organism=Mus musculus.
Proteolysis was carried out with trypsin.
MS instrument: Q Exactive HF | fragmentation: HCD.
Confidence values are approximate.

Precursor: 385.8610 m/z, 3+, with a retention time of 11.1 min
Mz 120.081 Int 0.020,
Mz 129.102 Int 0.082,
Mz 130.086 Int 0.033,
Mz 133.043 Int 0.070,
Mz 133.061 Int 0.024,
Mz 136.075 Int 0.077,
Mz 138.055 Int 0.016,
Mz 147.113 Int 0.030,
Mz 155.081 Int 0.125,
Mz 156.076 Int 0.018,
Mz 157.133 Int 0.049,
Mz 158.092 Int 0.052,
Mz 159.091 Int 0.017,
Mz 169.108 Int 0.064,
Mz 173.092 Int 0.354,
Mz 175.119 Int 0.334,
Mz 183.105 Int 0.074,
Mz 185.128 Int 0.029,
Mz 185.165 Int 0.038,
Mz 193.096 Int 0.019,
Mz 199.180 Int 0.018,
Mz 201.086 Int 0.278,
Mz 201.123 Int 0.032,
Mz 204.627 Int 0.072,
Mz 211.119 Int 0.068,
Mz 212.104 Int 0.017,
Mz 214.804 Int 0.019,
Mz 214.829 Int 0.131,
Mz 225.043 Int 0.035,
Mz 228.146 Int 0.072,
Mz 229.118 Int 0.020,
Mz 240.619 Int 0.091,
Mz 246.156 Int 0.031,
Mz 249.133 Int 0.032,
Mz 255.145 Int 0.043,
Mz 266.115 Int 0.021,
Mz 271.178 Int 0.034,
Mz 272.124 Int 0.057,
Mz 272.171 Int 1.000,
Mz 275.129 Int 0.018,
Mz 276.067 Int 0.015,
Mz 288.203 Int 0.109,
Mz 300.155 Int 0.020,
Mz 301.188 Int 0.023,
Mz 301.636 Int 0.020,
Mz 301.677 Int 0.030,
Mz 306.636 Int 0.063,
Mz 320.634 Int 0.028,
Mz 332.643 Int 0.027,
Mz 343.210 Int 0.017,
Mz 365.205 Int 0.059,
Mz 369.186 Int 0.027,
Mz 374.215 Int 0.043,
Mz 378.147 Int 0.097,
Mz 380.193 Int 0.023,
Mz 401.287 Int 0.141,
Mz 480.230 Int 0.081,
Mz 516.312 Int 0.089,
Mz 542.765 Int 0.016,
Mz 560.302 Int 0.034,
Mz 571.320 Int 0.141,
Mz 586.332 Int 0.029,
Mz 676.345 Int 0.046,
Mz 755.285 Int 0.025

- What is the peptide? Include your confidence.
  ARHDC[Carbamidomethyl]DLLR, 0.99

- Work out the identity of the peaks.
  133.043,imm. C(cam)
158.092,y(1)-NH3
175.119,y(1)
183.105,b(3)(2+)
211.119,b(2)-NH3
228.146,b(2)
240.619,b(4)(2+)
271.178,y(2)-NH3
288.203,y(2)
320.634,b(5)(2+)
365.205,b(3)
378.147,b(6)(2+)
401.287,y(3)
480.230,b(4)
516.312,y(4)
542.765,y(8)(2+)
676.345,y(5)
755.285,b(6)

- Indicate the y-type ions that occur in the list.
  y1, y2, y3, y4, y5 and y8.

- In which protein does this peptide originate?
  Myosin-4 (Myh4, Q5SX39), residues 1340 to 1348 (shared; other genes: 1).

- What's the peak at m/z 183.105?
  m/z 183.105 = b(3)(2+); the first 3 residues (ARH), charge 2+.

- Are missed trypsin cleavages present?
  1 in total, after R2.